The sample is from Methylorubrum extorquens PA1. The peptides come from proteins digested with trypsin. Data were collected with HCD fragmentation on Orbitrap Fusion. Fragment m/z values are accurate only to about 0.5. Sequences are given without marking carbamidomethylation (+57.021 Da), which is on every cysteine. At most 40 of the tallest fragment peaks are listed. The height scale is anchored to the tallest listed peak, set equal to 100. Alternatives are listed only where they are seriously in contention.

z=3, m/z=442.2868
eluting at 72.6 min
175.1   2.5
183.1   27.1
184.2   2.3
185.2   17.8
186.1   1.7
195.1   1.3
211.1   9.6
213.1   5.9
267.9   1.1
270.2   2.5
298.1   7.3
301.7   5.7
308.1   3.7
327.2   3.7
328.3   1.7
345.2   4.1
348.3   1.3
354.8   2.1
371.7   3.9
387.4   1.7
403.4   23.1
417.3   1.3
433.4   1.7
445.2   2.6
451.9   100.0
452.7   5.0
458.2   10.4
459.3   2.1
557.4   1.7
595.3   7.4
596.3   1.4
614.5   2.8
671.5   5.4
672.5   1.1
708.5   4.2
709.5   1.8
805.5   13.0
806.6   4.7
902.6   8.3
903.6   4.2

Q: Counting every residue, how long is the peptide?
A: Number of residues: 12.

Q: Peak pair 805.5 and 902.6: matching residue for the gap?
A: The peaks are 97.1 apart, matching proline (P) with residue mass 97.1.

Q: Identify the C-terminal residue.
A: Arginine (R).

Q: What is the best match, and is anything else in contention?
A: LVPLPPLHIGLR - very strong, 99%

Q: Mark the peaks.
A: 175.1 = y1 | 345.2 = y3 | 458.2 = y4 | 595.3 = y5 | 298.1 = y5++ | 708.5 = y6 | 354.8 = y6++ | 805.5 = y7 | 403.4 = y7++ | 902.6 = y8 | 451.9 = y8++ | 213.1 = b2 | 270.2 = y2-H2O | 327.2 = y3-H2O | 185.2 = a2 | 459.3 = y4 isotope | 596.3 = y5 isotope | 709.5 = y6 isotope | 806.6 = y7 isotope | 903.6 = y8 isotope